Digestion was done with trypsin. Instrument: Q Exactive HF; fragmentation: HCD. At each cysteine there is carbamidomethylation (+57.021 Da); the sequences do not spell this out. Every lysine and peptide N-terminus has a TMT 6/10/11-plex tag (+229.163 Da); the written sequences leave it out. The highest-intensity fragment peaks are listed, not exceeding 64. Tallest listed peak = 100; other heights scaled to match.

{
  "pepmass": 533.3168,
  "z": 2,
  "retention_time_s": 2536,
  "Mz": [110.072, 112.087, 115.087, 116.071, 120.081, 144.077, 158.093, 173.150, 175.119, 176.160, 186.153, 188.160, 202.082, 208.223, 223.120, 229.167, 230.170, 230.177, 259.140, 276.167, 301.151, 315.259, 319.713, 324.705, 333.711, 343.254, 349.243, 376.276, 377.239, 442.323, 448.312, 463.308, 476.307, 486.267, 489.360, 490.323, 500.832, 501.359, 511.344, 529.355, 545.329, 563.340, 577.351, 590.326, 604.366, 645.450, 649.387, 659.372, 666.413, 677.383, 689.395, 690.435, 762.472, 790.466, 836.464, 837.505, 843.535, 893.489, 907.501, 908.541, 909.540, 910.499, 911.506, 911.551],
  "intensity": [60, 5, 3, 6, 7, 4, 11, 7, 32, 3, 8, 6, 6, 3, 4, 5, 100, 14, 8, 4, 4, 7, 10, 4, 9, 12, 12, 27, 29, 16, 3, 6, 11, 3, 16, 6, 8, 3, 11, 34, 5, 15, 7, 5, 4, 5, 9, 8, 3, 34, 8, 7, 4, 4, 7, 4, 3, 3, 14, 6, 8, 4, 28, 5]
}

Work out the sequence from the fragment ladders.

The precursor, m/z 533.3168 with charge state 2+, has neutral mass 1064.619 Da.

y ions: C-terminus first, starting mass water plus a proton (19.018):
y1 175.119: +156.101 = R
y2 276.167: +101.048 = T
y(n) 590.326: +314.159 = a gap of unknown composition
y(n) 689.395: +99.069 = V
Subtracting the last y ion from MH+: 376.23 = F with the terminal +229.16

Starting from a proton (1.007), the b series reads from the N-terminus:
b1 377.239: +376.232 = F with the terminal +229.16
b2 476.307: +99.068 = V
b3 563.340: +87.033 = S
b4 677.383: +114.043 = N
b5 790.466: +113.083 = L/I
Step from the last b ion to MH+ less water: 257.15 = possibly R + T (order not shown)

Spectrum assigned to FVSNITR (calc. 1064.618 Da). These steps cannot tell L from I.

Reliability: high
Labelled peaks:
* 230.170 = whole tag
* 677.383 = b4
* 175.119 = y1
* 377.239 = b1
* 563.340 = b3
* 349.243 = a1
* 476.307 = b2
* 158.093 = y1-NH3
* 649.387 = a4
* 259.140 = y2-NH3
* 689.395 = y6
* 659.372 = b4-H2O
* 120.081 = imm(F)
* 590.326 = y5
* 545.329 = b3-H2O
* 112.087 = imm(R-NH3)
* 762.472 = a5
* 790.466 = b5
* 301.151 = int VSN
* 276.167 = y2
* 448.312 = a2
* 486.267 = y4-NH3